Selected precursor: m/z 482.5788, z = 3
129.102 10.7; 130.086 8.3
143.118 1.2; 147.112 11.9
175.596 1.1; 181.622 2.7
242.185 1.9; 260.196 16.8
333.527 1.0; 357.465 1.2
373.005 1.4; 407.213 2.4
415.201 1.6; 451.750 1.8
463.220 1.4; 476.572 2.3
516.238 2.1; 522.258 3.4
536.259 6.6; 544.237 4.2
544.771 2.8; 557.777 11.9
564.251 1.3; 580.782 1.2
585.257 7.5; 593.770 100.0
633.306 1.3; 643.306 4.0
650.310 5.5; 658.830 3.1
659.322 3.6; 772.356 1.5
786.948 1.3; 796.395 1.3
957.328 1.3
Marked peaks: y1-H2O 129.102, y1-NH3 130.086, y1 147.112, y2-H2O 242.185, y2 260.196, b6++ 407.213, y7++ 451.750, b7-NH3++ 463.220, parent-H2O+++ 476.572, a4 516.238, b8++ 536.259, b4 544.237, b9-NH3++ 585.257, b9++ 593.770, y5 633.306, b10++ 650.310, b6-NH3 796.395
Leading candidate: REEELREEDLK (99%)
PTMs: none; Elemental formula: C59H100N18O24; Calculated monoisotopic mass: 1444.7158 Da; Error: -0.8 ppm; Intensity explained: 80%; Bonds covered: 5 of 10; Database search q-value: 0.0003; Observed mass: 1444.715 Da

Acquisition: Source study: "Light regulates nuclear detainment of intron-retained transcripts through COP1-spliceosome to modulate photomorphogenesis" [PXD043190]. Organism(s): Arabidopsis thaliana. The sample: genotype: DCS1 overexpression (YFP tag); treatment: immunoprecipitation bait DCS1 (YFP tag). Protein cleavage by trypsin. Note that the data were acquired on Orbitrap Fusion with HCD fragmentation.